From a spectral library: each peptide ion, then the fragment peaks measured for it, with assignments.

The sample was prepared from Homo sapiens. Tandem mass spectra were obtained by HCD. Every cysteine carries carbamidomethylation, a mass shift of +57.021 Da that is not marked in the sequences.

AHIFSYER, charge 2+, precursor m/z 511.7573
m/z = 110.072 | h = 0.22 | annotation = imm(H); m/z = 111.045 | h = 0.02; m/z = 112.088 | h = 0.02 | annotation = imm(R-NH3); m/z = 115.087 | h = 0.01;
m/z = 116.071 | h = 0.02; m/z = 120.081 | h = 0.03 | annotation = imm(F); m/z = 129.102 | h = 0.02; m/z = 136.076 | h = 0.10 | annotation = imm(Y);
m/z = 136.087 | h = 0.14; m/z = 138.067 | h = 0.01; m/z = 141.103 | h = 0.01; m/z = 148.087 | h = 0.03;
m/z = 158.093 | h = 0.03 | annotation = y1-NH3; m/z = 164.082 | h = 0.05; m/z = 166.061 | h = 0.13; m/z = 173.129 | h = 0.03;
m/z = 175.119 | h = 0.22 | annotation = y1; m/z = 178.134 | h = 0.02; m/z = 181.109 | h = 0.20 | annotation = a2; m/z = 186.088 | h = 0.01;
m/z = 192.077 | h = 0.33; m/z = 200.140 | h = 0.01; m/z = 209.104 | h = 1.00 | annotation = b2; m/z = 223.108 | h = 0.03 | annotation = int(SY-CO);
m/z = 223.156 | h = 0.10 | annotation = int(HI-CO); m/z = 226.119 | h = 0.02; m/z = 233.164 | h = 0.02 | annotation = int(IF-CO); m/z = 235.118 | h = 0.01;
m/z = 251.103 | h = 0.01 | annotation = int(SY); m/z = 251.151 | h = 0.06 | annotation = int(HI); m/z = 261.160 | h = 0.01 | annotation = int(IF); m/z = 265.119 | h = 0.01 | annotation = int(YE-CO);
m/z = 269.125 | h = 0.03; m/z = 272.172 | h = 0.03; m/z = 276.182 | h = 0.02; m/z = 287.135 | h = 0.04 | annotation = y2-NH3;
m/z = 293.114 | h = 0.03 | annotation = int(YE); m/z = 304.178 | h = 0.06 | annotation = b3-H2O; m/z = 322.188 | h = 0.19 | annotation = b3; m/z = 330.183 | h = 0.01 | annotation = int(IFS-H2O);
m/z = 343.209 | h = 0.02; m/z = 348.193 | h = 0.01 | annotation = int(IFS); m/z = 380.155 | h = 0.02; m/z = 380.209 | h = 0.02;
m/z = 450.200 | h = 0.03 | annotation = y3-NH3; m/z = 458.253 | h = 0.01; m/z = 467.226 | h = 0.02 | annotation = y3; m/z = 476.242 | h = 0.02 | annotation = y7^2;
m/z = 480.269 | h = 0.01; m/z = 494.240 | h = 0.01; m/z = 537.230 | h = 0.02 | annotation = y4-NH3; m/z = 554.258 | h = 0.11 | annotation = y4;
m/z = 683.313 | h = 0.03 | annotation = y5-H2O; m/z = 684.302 | h = 0.04 | annotation = y5-NH3; m/z = 701.326 | h = 0.49 | annotation = y5; m/z = 714.383 | h = 0.03;
m/z = 796.397 | h = 0.02 | annotation = y6-H2O; m/z = 797.390 | h = 0.03 | annotation = y6-NH3; m/z = 814.410 | h = 0.43 | annotation = y6
Match confidence: 99%

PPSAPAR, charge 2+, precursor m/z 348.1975
m/z = 110.072 | h = 0.02; m/z = 120.082 | h = 0.02; m/z = 126.056 | h = 0.02; m/z = 129.103 | h = 0.01;
m/z = 136.077 | h = 0.01; m/z = 157.098 | h = 0.01 | annotation = int(PS-CO); m/z = 165.103 | h = 0.08; m/z = 167.082 | h = 0.01 | annotation = int(PS-H2O);
m/z = 169.098 | h = 0.01 | annotation = int(AP); m/z = 175.120 | h = 0.10 | annotation = y1; m/z = 185.093 | h = 0.05 | annotation = int(PS); m/z = 186.124 | h = 0.01;
m/z = 195.114 | h = 0.01 | annotation = b2; m/z = 196.967 | h = 0.03; m/z = 209.104 | h = 0.02; m/z = 213.993 | h = 0.04;
m/z = 228.009 | h = 0.02; m/z = 238.119 | h = 0.02 | annotation = int(PSA-H2O); m/z = 242.000 | h = 0.01; m/z = 246.157 | h = 0.01 | annotation = y2;
m/z = 256.004 | h = 0.17; m/z = 256.131 | h = 0.01 | annotation = int(PSA); m/z = 264.981 | h = 0.11; m/z = 266.000 | h = 0.05;
m/z = 272.023 | h = 0.02; m/z = 274.014 | h = 0.09; m/z = 274.943 | h = 0.01; m/z = 283.027 | h = 0.02;
m/z = 284.011 | h = 1.00; m/z = 288.983 | h = 0.06; m/z = 289.965 | h = 0.01; m/z = 296.022 | h = 0.01;
m/z = 297.031 | h = 0.01; m/z = 299.637 | h = 0.02; m/z = 299.670 | h = 0.32 | annotation = y6^2; m/z = 299.704 | h = 0.01;
m/z = 306.992 | h = 0.19; m/z = 307.976 | h = 0.06; m/z = 313.026 | h = 0.04; m/z = 326.184 | h = 0.08 | annotation = y3-NH3;
m/z = 330.991 | h = 0.02; m/z = 343.210 | h = 0.09 | annotation = y3; m/z = 353.186 | h = 0.01 | annotation = b4; m/z = 414.248 | h = 0.09 | annotation = y4;
m/z = 486.342 | h = 0.04; m/z = 501.280 | h = 0.41 | annotation = y5; m/z = 511.265 | h = 0.02; m/z = 580.328 | h = 0.03 | annotation = y6-H2O;
m/z = 581.312 | h = 0.02 | annotation = y6-NH3; m/z = 598.333 | h = 0.53 | annotation = y6
Match confidence: 99%